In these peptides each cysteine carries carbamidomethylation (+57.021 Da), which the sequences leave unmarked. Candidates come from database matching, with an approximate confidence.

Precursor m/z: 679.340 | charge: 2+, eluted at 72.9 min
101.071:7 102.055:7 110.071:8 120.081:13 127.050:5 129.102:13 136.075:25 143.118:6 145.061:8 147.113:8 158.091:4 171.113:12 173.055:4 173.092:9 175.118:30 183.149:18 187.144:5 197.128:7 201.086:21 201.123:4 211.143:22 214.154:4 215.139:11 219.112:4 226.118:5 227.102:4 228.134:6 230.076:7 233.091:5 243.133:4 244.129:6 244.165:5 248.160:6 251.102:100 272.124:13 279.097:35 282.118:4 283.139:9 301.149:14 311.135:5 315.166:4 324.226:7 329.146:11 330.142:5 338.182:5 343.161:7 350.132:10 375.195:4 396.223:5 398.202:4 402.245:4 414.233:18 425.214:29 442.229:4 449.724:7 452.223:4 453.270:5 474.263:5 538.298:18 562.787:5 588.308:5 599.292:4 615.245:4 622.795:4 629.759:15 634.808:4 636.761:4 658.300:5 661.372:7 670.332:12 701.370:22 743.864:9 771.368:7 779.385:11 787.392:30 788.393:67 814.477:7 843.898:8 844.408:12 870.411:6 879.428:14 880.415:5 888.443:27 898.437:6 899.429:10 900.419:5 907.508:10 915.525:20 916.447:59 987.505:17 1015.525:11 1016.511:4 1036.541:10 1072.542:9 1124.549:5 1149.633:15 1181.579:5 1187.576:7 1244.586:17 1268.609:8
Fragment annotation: y(1) +R 175.118, y(2) +Y 338.182, y(3) +S 425.214, y(4) +I 538.298, y(6) +SY 788.393, y(7) +Q 916.447, y(8) +V 1015.525, y(9) +G 1072.542, y(10) +N(deam) 1187.576, y(11) +G 1244.586, y(11)²⁺ 622.795, b(2) +LG 171.113, b(4) +N(deam)G 343.161, b(5) +V 442.229, y(1)-NH3 158.091, y(6)-NH3 771.368, y(7)-H2O 898.437, y(7)-NH3 899.429, y(7)-H2O²⁺ 449.724, a(2) 143.118, a(4) 315.166, a(5) 414.233, p-H2O²⁺ 670.332, int. GN(deam)G 230.076, int. N(deam)GV 272.124, int. GN(deam)GV 329.146, Imm-Q 101.071, Imm-Y 136.075
Interpretation: LGN(deam)GVQSYISYR
Confidence: near certain
Alternative assignments: none in contention
Modified residues: deamidation on N3
Elemental formula: C60H92N16O20
Monoisotopic mass: 1356.6674 Da
Share of listed intensity explained: 36%
Cleavages seen: 10 of 11
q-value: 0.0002
Stretches of unproven order: S7-Y8

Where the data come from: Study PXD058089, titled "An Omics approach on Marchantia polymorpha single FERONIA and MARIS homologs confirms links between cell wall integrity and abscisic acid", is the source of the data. The specimen is from Marchantia polymorpha. Recorded for this sample: run type: fraction series; material: thallus with rhizoids; pooled conditions: Tak-1, Tak-2, Mpfer-1, Mpmri-1; extract: strong cation exchange fractionation; fraction: SCX fraction 6. For digestion, trypsin was used. Instrument and fragmentation method: Q Exactive Plus, HCD.